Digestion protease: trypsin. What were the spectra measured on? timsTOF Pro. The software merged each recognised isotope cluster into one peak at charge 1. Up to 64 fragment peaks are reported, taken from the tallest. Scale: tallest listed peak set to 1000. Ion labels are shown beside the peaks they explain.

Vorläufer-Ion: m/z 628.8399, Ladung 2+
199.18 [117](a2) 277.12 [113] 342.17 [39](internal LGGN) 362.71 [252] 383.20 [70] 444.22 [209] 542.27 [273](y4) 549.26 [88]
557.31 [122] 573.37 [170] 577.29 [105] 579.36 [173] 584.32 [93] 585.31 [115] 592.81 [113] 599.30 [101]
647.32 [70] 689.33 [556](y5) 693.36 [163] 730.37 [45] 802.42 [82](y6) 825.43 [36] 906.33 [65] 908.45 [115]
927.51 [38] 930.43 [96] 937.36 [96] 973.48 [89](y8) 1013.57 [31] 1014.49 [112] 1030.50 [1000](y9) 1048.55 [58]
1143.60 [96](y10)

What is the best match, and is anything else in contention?
LLGGNLFYFGR
Confidence: high, 99%

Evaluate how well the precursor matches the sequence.
Theoretical m/z 628.8429; mass error -4.8 ppm.

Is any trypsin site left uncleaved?
None.